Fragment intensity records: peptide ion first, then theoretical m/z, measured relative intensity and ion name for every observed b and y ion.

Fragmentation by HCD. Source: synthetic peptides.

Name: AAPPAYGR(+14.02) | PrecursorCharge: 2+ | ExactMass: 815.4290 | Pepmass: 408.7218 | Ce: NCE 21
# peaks
143.081; 2% [b2],
289.158; 3% [y5^2+],
337.685; 100% [y6^2+],
577.309; 7% [y5],
674.362; 5% [y6]

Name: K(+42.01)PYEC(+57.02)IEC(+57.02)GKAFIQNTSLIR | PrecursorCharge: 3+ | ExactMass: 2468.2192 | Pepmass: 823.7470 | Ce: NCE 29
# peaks
175.119; 25% [y1],
268.166; 36% [b2],
288.203; 8% [y2],
401.287; 3% [y3],
417.197; 3% [b6^2+],
431.229; 44% [b3],
488.319; 14% [y4],
560.271; 27% [b4],
589.367; 18% [y5],
645.880; 10% [y11^2+],
654.292; 2% [b10^2+],
674.391; 10% [y12^2+],
689.810; 41% [b11^2+],
703.410; 47% [y6],
720.302; 10% [b5],
754.406; 21% [y13^2+],
763.344; 16% [b12^2+],
818.927; 21% [y14^2+],
831.468; 100% [y7],
833.386; 13% [b6],
875.469; 15% [y15^2+],
944.552; 64% [y8],
955.485; 56% [y16^2+],
962.429; 20% [b7],
1020.006; 46% [y17^2+],
1091.621; 74% [y9],
1101.538; 63% [y18^2+],
1122.459; 10% [b8],
1150.064; 82% [y19^2+],
1162.658; 69% [y10],
1179.481; 14% [b9],
1290.753; 3% [y11],
1307.576; 3% [b10],
1347.774; 13% [y12],
1507.805; 7% [y13],
1636.848; 6% [y14]

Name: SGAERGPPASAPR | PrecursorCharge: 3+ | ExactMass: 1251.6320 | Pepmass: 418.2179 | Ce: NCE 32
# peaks
145.061; 32% [b2],
175.119; 11% [y1],
216.098; 5% [b3],
272.172; 21% [y2],
279.635; 7% [b6^2+],
299.669; 5% [y6^2+],
328.162; 22% [b7^2+],
343.209; 10% [y3],
348.195; 5% [y7^2+],
376.688; 3% [b8^2+],
430.241; 75% [y4],
454.757; 17% [y9^2+],
501.278; 56% [y5],
519.278; 33% [y10^2+],
554.797; 91% [y11^2+],
558.263; 67% [b6],
583.307; 100% [y12^2+],
598.331; 100% [y6],
655.316; 7% [b7],
695.383; 7% [y7],
752.405; 14% [y8],
823.406; 4% [b9]